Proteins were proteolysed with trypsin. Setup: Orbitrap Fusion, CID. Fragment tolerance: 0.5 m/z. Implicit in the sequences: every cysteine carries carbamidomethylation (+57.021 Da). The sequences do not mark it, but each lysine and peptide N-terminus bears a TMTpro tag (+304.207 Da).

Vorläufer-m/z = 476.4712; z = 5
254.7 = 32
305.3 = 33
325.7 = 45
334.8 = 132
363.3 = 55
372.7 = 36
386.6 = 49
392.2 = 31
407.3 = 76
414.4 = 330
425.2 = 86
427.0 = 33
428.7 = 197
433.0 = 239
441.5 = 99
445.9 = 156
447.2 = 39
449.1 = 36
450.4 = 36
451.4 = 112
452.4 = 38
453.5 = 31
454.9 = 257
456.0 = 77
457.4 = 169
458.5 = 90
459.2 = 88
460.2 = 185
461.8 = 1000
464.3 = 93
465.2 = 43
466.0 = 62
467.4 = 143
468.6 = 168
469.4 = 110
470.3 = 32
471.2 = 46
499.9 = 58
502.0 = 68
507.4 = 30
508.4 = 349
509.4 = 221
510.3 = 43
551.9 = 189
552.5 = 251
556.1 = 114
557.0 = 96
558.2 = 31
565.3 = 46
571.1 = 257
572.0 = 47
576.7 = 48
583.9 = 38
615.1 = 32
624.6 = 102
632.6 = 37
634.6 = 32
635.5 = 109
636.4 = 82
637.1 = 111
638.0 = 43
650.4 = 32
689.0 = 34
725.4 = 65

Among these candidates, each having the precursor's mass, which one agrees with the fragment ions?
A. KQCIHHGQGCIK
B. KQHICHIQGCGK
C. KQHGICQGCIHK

B
Count of matched b and y ions: 8 for A, 21 for B and 7 for C.

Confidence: 0.98
Peak labels:
ion	m/z
y_1	451.4
y_2	508.4
y_3^2	334.8
y_4	725.4
y_7^2	552.5
b_10^3	624.6
y_1 iso1	452.4